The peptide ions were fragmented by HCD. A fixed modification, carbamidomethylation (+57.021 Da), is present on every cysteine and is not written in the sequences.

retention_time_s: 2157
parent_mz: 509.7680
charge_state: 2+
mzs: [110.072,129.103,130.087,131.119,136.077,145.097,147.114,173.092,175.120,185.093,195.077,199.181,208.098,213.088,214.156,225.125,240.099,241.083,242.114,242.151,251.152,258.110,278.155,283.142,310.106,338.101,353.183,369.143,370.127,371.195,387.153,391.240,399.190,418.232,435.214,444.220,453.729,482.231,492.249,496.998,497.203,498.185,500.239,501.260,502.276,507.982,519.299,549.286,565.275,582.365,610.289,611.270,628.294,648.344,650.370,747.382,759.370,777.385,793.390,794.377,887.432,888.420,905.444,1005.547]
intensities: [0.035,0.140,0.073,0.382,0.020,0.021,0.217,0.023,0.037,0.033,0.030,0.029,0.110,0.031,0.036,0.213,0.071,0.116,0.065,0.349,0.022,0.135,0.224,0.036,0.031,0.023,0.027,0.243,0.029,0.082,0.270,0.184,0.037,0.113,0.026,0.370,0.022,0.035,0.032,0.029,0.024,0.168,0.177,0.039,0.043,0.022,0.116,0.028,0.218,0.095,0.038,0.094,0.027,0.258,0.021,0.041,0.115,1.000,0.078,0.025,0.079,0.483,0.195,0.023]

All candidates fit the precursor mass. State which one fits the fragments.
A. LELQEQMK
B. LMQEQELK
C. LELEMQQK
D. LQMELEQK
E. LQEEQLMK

Option: E; peptide: LQEEQLMK. Match counts for b and y ions: 3 for A, 2 for B, 2 for C, 4 for D and 11 for E.

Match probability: 99%
Fragment annotation:
- 147.114: y1
- 278.155: y2
- 391.240: y3
- 519.299: y4
- 648.344: y5
- 777.385: y6
- 905.444: y7
- 242.151: b2
- 371.195: b3
- 500.239: b4
- 628.294: b5
- 129.103: y1-H2O
- 130.087: y1-NH3
- 502.276: y4-NH3
- 759.370: y6-H2O
- 887.432: y7-H2O
- 888.420: y7-NH3
- 444.220: y7-H2O^2+
- 225.125: b2-NH3
- 353.183: b3-H2O
- 482.231: b4-H2O
- 610.289: b5-H2O
- 611.270: b5-NH3
- 214.156: a2
- 501.260: parent-NH3^2+
- 240.099: QE-H2O internal
- 258.110: QE internal
- 369.143: QEE-H2O internal
- 387.153: QEE internal